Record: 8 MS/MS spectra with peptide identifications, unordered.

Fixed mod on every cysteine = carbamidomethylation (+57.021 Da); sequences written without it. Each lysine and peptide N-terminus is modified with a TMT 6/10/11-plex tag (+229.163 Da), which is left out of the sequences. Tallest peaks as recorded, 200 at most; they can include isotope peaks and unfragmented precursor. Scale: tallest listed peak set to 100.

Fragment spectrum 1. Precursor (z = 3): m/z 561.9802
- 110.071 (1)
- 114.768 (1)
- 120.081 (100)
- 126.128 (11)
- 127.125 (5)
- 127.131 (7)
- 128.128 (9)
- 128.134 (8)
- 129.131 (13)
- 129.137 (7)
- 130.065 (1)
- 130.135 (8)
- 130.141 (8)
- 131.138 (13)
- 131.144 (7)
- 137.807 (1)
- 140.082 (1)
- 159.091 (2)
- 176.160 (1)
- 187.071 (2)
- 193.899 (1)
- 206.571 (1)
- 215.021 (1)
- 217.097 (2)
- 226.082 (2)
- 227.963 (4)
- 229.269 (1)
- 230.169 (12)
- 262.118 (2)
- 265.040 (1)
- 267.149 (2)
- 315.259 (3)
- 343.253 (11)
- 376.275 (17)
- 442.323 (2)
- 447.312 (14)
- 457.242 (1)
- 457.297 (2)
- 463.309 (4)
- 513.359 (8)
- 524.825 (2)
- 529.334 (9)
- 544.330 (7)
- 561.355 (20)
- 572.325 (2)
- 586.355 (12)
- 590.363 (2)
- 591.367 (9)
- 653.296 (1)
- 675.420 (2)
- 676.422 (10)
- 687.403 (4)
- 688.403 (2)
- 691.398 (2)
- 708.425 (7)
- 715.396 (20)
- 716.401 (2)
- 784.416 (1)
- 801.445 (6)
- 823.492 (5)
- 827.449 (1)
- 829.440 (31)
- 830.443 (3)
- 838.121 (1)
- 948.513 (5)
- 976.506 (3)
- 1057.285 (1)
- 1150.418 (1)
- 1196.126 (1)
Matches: {"LWGENFFNAK": "99%"}
Error: +0.1 ppm; Order not shown by the fragments: F7-N8
Fragment ions:
m/z 120.081: F immonium
m/z 829.440: b_5
m/z 715.396: b_4
m/z 376.275: y_1
m/z 447.312: y_2
m/z 129.131: tag reporter
m/z 131.138: tag reporter
m/z 230.169: intact tag
m/z 586.355: b_3
m/z 343.253: b_1
m/z 126.128: tag reporter
m/z 529.334: b_2
m/z 128.128: tag reporter
m/z 130.135: tag reporter
m/z 130.141: tag reporter
m/z 128.134: tag reporter
m/z 127.131: tag reporter
m/z 129.137: tag reporter
m/z 708.425: y_4
m/z 544.330: y_3-17
m/z 131.144: tag reporter
m/z 801.445: a_5
m/z 948.513: a_6
m/z 127.125: tag reporter
m/z 687.403: a_4
m/z 315.259: a_1
m/z 976.506: b_6
m/z 830.443: b_5 isotope
m/z 187.071: int. GE
m/z 691.398: y_4-17
m/z 716.401: b_4 isotope
m/z 688.403: a_4 isotope
m/z 159.091: W immonium
m/z 262.118: int. NF

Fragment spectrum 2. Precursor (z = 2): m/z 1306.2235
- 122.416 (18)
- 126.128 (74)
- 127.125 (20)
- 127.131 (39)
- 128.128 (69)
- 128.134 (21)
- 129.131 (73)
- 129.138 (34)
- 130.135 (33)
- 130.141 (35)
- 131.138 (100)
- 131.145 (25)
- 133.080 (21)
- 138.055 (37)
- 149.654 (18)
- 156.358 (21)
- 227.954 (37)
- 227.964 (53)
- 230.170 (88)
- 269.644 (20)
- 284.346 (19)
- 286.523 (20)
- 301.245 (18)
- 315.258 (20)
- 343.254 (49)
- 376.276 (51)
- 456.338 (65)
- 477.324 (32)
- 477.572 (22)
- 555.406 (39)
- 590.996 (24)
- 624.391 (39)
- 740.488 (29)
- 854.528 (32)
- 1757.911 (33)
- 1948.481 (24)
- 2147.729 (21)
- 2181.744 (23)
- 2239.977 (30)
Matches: {"LLVGQNPYESSLVEQTFTK": "90%"}
Error: +0.5 ppm; Order not shown by the fragments: G4-Q5, P7-T16
Fragment ions:
m/z 131.138: tag reporter
m/z 230.170: intact tag
m/z 126.128: tag reporter
m/z 129.131: tag reporter
m/z 128.128: tag reporter
m/z 456.338: b_2
m/z 376.276: y_1
m/z 343.254: b_1
m/z 555.406: b_3
m/z 127.131: tag reporter
m/z 624.391: y_3
m/z 130.141: tag reporter
m/z 129.138: tag reporter
m/z 1757.911: y_13
m/z 130.135: tag reporter
m/z 854.528: b_6
m/z 477.324: y_2
m/z 740.488: b_5
m/z 131.145: tag reporter
m/z 128.134: tag reporter
m/z 315.258: a_1
m/z 127.125: tag reporter

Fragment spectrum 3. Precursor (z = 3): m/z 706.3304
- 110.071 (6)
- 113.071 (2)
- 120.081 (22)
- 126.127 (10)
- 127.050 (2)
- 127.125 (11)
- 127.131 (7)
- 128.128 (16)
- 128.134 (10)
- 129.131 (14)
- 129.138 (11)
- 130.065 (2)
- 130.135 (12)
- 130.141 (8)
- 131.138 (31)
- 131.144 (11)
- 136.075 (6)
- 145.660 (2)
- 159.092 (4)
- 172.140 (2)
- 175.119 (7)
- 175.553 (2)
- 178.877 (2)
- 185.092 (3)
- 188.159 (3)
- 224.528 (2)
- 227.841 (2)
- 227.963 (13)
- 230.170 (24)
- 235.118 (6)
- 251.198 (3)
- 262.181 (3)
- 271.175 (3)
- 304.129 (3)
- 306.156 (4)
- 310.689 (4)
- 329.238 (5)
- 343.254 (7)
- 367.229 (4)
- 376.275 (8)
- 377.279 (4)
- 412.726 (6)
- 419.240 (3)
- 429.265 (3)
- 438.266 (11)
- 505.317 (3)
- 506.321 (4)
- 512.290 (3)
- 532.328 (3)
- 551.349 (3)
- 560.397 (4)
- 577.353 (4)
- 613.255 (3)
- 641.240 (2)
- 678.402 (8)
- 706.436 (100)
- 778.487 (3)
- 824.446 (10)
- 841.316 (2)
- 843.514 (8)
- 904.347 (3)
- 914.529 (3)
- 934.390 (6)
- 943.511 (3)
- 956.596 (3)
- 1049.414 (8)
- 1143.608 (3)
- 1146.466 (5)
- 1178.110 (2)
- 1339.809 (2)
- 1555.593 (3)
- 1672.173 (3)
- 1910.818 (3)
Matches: {"HALSADFPDSSFMCFR": "99%"}
Error: -0.7 ppm; Order not shown by the fragments: S4-D6, S10-F12, M13-F15
Fragment ions:
m/z 131.138: tag reporter
m/z 230.170: intact tag
m/z 120.081: F immonium
m/z 128.128: tag reporter
m/z 129.131: tag reporter
m/z 130.135: tag reporter
m/z 438.266: b_2
m/z 131.144: tag reporter
m/z 127.125: tag reporter
m/z 129.138: tag reporter
m/z 128.134: tag reporter
m/z 824.446: b_6
m/z 126.127: tag reporter
m/z 1049.414: y_8
m/z 130.141: tag reporter
m/z 175.119: y_1
m/z 127.131: tag reporter
m/z 934.390: y_7
m/z 110.071: H immonium
m/z 412.726: b_6(2+)
m/z 1146.466: y_9
m/z 367.229: b_1
m/z 310.689: b_4-18(2+)
m/z 613.255: y_4
m/z 551.349: b_3

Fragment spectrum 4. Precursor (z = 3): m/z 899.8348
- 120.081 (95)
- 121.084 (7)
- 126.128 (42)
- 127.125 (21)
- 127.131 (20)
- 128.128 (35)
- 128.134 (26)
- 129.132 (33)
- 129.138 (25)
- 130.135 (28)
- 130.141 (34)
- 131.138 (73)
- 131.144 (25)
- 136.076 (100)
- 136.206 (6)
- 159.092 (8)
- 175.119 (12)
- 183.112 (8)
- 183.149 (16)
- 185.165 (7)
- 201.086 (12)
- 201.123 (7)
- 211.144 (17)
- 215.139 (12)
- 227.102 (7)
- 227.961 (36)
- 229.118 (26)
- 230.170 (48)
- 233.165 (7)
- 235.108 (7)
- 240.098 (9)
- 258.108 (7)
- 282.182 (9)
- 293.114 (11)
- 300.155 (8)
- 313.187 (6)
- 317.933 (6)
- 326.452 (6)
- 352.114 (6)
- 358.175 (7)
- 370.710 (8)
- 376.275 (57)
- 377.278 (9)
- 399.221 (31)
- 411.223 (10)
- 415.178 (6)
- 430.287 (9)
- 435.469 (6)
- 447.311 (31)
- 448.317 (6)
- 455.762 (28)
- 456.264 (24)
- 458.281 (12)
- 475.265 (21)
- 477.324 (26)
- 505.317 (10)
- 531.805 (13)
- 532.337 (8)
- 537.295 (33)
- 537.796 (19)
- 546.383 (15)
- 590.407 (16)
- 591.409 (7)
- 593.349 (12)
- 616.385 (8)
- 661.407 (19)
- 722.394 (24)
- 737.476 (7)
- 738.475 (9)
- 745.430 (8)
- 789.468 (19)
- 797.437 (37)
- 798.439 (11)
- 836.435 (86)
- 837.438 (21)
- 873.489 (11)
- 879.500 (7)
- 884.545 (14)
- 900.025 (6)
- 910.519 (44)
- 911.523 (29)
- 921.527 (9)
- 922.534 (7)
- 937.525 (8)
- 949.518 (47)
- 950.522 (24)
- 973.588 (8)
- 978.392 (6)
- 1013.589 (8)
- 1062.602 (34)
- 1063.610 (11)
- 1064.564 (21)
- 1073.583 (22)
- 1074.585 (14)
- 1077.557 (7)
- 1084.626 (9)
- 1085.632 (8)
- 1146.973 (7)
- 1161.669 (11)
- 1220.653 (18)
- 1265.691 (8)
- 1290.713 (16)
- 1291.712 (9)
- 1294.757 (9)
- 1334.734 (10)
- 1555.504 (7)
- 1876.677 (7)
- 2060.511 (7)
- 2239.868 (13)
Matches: {"DLPANGLYFLVYEALQDVAK": "99%"}
Error: -0.2 ppm; Order not shown by the fragments: D1-L2, P3-G6, L10-V11, Y12-E13, A14-L15
Fragment ions:
m/z 136.076: Y immonium
m/z 120.081: F immonium
m/z 131.138: tag reporter
m/z 376.275: y_1
m/z 230.170: intact tag
m/z 910.519: b_7
m/z 126.128: tag reporter
m/z 797.437: b_6
m/z 128.128: tag reporter
m/z 130.141: tag reporter
m/z 129.132: tag reporter
m/z 447.311: y_2
m/z 911.523: b_7 isotope
m/z 130.135: tag reporter
m/z 128.134: tag reporter
m/z 129.138: tag reporter
m/z 131.144: tag reporter
m/z 1073.583: b_8
m/z 127.125: tag reporter
m/z 127.131: tag reporter
m/z 661.407: y_4
m/z 789.468: y_5
m/z 1220.653: b_9
m/z 546.383: y_3
m/z 1074.585: b_8 isotope
m/z 884.545: y_6-18
m/z 458.281: b_2
m/z 798.439: b_6 isotope
m/z 1084.626: y_8-18
m/z 377.278: y_1 isotope
m/z 282.182: int. LPA
m/z 430.287: a_2
m/z 973.588: y_7
m/z 1085.632: y_8-18 isotope
m/z 1265.691: y_9
m/z 121.084: F immonium isotope
m/z 313.187: int. ALQ
m/z 448.317: y_2 isotope

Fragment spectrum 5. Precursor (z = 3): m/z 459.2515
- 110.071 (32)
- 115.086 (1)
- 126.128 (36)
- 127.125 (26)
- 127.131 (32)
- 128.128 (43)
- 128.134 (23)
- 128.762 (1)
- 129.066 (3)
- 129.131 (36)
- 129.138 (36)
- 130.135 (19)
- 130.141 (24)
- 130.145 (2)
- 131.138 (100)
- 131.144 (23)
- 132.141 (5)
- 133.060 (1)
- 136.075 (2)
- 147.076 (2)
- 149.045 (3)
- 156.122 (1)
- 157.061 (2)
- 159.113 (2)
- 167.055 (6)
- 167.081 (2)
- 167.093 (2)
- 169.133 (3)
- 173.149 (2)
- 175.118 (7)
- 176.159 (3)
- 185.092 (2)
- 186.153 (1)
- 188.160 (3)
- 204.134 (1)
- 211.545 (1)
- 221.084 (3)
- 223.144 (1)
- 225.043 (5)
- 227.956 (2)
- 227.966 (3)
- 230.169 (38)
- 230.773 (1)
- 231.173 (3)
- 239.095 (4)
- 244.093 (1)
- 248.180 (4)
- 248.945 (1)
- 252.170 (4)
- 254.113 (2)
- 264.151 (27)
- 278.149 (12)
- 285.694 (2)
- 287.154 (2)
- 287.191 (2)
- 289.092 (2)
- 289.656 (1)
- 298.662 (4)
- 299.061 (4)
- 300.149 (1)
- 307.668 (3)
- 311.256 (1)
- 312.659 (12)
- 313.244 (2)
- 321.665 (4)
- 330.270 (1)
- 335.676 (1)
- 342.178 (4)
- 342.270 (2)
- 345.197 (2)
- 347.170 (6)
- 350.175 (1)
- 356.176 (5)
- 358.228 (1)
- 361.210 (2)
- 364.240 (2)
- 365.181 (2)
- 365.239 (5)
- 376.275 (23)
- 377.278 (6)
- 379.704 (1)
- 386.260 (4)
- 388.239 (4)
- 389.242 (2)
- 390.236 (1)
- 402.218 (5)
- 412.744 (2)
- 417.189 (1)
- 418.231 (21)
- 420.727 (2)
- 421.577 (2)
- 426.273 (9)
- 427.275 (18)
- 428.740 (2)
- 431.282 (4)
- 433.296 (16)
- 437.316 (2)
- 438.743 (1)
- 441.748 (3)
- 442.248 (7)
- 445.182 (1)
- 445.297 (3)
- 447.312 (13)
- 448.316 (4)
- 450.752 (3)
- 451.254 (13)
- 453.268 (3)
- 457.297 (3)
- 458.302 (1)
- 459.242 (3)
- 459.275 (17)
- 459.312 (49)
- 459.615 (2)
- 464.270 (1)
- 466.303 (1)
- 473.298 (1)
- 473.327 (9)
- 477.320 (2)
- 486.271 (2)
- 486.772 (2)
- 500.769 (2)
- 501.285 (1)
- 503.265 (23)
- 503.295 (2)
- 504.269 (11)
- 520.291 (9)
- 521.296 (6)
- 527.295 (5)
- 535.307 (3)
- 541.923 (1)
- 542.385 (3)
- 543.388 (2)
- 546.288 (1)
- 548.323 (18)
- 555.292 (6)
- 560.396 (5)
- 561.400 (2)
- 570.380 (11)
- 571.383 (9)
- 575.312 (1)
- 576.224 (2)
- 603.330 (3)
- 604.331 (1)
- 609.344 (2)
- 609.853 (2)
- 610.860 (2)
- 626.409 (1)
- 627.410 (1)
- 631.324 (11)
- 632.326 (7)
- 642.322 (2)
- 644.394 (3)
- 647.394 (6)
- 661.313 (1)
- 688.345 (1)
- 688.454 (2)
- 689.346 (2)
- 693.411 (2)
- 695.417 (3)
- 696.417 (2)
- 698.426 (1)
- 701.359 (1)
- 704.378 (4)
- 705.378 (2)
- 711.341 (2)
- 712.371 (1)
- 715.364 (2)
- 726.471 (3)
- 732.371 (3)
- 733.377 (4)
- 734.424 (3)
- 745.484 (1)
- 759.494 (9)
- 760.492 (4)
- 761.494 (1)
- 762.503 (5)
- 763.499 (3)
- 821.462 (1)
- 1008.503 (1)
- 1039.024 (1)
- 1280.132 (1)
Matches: {"MGHSSVDGK": "99%"}
Error: -0.3 ppm; Order not shown by the fragments: none
Fragment ions:
m/z 131.138: tag reporter
m/z 128.128: tag reporter
m/z 230.169: intact tag
m/z 129.138: tag reporter
m/z 129.131: tag reporter
m/z 126.128: tag reporter
m/z 110.071: H immonium
m/z 127.131: tag reporter
m/z 127.125: tag reporter
m/z 130.141: tag reporter
m/z 128.134: tag reporter
m/z 131.144: tag reporter
m/z 376.275: y_1
m/z 418.231: b_2
m/z 130.135: tag reporter
m/z 548.323: y_3
m/z 433.296: y_2
m/z 312.659: b_4-18(2+)
m/z 278.149: b_3(2+)
m/z 555.292: b_3
m/z 377.278: y_1 isotope
m/z 647.394: y_4
m/z 527.295: a_3
m/z 132.141: tag reporter isotope
m/z 356.176: b_5-18(2+)
m/z 321.665: b_4(2+)
m/z 734.424: y_5
m/z 231.173: intact tag isotope
m/z 130.145: tag reporter
m/z 642.322: b_4
m/z 361.210: b_1
m/z 365.181: b_5(2+)
m/z 711.341: b_5-18
m/z 390.236: a_2
m/z 821.462: y_6

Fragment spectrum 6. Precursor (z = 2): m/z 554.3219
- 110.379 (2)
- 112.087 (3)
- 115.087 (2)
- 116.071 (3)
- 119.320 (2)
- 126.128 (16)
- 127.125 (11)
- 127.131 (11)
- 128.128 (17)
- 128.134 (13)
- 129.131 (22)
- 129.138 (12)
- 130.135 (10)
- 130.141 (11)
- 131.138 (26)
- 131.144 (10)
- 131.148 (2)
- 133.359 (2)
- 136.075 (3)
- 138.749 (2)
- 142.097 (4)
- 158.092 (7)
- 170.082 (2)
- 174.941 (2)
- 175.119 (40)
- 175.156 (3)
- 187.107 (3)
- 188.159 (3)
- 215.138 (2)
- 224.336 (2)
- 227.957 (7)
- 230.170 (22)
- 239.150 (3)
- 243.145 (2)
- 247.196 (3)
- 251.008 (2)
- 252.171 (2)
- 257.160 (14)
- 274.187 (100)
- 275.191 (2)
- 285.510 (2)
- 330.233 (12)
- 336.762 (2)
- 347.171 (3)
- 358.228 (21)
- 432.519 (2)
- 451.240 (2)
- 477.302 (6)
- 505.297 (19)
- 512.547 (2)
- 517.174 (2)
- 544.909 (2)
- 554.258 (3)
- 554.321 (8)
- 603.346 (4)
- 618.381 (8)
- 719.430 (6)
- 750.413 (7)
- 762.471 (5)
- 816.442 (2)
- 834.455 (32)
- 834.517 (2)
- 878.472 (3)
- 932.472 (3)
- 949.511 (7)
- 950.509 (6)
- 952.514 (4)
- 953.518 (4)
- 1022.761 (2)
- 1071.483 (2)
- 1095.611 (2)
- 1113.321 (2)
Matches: {"QFLTDVR": "99%"}
Error: +0.5 ppm; Order not shown by the fragments: none
Fragment ions:
m/z 274.187: y_2
m/z 175.119: y_1
m/z 834.455: b_5
m/z 131.138: tag reporter
m/z 230.170: intact tag
m/z 129.131: tag reporter
m/z 358.228: b_1
m/z 505.297: b_2
m/z 128.128: tag reporter
m/z 126.128: tag reporter
m/z 257.160: y_2-17
m/z 128.134: tag reporter
m/z 129.138: tag reporter
m/z 330.233: a_1
m/z 127.131: tag reporter
m/z 130.141: tag reporter
m/z 127.125: tag reporter
m/z 131.144: tag reporter
m/z 130.135: tag reporter
m/z 618.381: b_3
m/z 554.321: precursor(2+)
m/z 158.092: y_1-17
m/z 750.413: y_6
m/z 477.302: a_2
m/z 719.430: b_4
m/z 603.346: y_5
m/z 112.087: R-17 immonium
m/z 816.442: b_5-18
m/z 215.138: int. LT
m/z 275.191: y_2 isotope
m/z 131.148: tag reporter

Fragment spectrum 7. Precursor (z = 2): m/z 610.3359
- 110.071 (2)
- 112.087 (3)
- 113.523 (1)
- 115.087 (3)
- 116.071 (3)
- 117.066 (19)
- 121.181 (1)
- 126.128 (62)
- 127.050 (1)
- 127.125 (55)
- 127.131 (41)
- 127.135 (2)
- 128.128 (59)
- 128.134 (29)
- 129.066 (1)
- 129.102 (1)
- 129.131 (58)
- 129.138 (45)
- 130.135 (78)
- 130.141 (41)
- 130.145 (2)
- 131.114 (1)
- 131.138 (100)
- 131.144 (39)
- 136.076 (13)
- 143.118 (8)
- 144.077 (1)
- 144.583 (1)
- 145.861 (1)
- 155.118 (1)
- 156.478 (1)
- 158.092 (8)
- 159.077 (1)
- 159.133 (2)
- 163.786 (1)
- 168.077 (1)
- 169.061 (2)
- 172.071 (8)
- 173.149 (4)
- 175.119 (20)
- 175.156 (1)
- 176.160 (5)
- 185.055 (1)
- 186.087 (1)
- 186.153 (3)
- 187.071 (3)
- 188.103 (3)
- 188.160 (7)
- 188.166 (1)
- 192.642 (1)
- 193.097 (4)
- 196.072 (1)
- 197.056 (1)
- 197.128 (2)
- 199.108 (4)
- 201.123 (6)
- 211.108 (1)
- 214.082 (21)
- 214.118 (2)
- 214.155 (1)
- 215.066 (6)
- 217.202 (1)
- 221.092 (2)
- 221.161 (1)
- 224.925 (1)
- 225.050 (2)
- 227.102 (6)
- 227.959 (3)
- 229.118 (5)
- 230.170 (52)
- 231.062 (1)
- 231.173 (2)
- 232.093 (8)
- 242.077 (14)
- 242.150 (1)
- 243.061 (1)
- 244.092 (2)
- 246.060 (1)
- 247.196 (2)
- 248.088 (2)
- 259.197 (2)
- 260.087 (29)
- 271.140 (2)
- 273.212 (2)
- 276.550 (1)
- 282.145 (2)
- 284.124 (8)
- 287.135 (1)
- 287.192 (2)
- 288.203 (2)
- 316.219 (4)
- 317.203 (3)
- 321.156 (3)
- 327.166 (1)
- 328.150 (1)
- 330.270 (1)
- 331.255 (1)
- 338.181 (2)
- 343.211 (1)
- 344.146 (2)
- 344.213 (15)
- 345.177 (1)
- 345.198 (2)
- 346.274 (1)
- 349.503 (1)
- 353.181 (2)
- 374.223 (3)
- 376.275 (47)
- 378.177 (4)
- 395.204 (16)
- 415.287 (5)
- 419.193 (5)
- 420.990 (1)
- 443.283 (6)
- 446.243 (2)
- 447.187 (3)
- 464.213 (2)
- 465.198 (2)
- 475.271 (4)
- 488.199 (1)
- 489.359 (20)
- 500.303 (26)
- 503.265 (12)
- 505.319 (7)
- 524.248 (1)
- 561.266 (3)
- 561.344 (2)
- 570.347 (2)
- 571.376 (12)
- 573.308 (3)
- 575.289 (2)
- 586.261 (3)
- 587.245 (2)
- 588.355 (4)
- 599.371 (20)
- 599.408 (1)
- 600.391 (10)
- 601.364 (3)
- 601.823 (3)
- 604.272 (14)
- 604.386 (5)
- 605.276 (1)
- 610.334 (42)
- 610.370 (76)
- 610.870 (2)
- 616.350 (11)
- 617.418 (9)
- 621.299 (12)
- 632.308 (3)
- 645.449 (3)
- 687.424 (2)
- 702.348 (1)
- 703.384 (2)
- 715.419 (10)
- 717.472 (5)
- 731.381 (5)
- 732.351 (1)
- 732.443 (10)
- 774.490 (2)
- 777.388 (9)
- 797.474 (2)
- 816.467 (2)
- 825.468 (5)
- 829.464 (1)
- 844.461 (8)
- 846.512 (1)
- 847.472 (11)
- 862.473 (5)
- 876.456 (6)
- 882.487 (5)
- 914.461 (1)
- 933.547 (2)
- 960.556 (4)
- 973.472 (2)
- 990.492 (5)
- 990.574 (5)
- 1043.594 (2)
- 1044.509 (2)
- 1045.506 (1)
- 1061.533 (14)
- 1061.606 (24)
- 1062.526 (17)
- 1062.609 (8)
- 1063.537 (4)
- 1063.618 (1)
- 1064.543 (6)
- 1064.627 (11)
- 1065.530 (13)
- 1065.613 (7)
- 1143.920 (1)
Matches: {"NVGVPEGYR": "99%"}
Error: +1.0 ppm; Order not shown by the fragments: none
Fragment ions:
m/z 131.138: tag reporter
m/z 130.135: tag reporter
m/z 126.128: tag reporter
m/z 128.128: tag reporter
m/z 129.131: tag reporter
m/z 127.125: tag reporter
m/z 230.170: intact tag
m/z 129.138: tag reporter
m/z 610.334: precursor(2+)
m/z 130.141: tag reporter
m/z 127.131: tag reporter
m/z 131.144: tag reporter
m/z 128.134: tag reporter
m/z 500.303: b_3
m/z 175.119: y_1
m/z 599.371: b_4
m/z 395.204: y_3
m/z 344.213: b_1
m/z 604.272: y_5-17
m/z 136.076: Y immonium
m/z 571.376: a_4
m/z 621.299: y_5
m/z 777.388: y_7
m/z 158.092: y_1-17
m/z 284.124: int. PEG
m/z 876.456: y_8
m/z 443.283: b_2
m/z 415.287: a_2
m/z 882.487: b_7
m/z 825.468: b_6
m/z 378.177: y_3-17
m/z 316.219: a_1
m/z 601.823: precursor-17(2+)
m/z 321.156: y_2-17
m/z 112.087: R-17 immonium
m/z 447.187: int. PEGY
m/z 127.135: tag reporter
m/z 130.145: tag reporter
m/z 797.474: a_6
m/z 338.181: y_2
m/z 231.173: intact tag isotope
m/z 605.276: y_5-17 isotope
m/z 524.248: y_4

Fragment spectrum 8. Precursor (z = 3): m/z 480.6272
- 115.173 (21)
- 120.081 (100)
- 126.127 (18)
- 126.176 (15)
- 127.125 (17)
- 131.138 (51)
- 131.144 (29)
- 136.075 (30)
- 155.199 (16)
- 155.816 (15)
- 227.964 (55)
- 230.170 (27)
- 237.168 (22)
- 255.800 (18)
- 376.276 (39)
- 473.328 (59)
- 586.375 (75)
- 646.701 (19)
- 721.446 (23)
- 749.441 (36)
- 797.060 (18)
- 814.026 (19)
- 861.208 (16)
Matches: {"VSIGYAFPK": "98%"}
Error: +0.5 ppm; Order not shown by the fragments: V1-G4, A6-F7
Fragment ions:
m/z 120.081: F immonium
m/z 586.375: b_4
m/z 473.328: y_2
m/z 131.138: tag reporter
m/z 376.276: y_1
m/z 749.441: b_5
m/z 136.075: Y immonium
m/z 131.144: tag reporter
m/z 230.170: intact tag
m/z 721.446: a_5
m/z 237.168: y_2(2+)
m/z 126.127: tag reporter
m/z 127.125: tag reporter

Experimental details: The origin of the sample is Drosophila melanogaster. The study asks how the Cul4-DDB1 substrate receptor BRWD3 controls H3K4 methylation in Drosophila. Anti-HA immunoprecipitates from embryos expressing BRWD3-HA and from Oregon-R control embryos (three biological replicates each) were TMT-labelled, pooled and analysed together to find BRWD3 interactors. enzyme=trypsin. The instrument in this experiment was Orbitrap Fusion; ions were fragmented by HCD.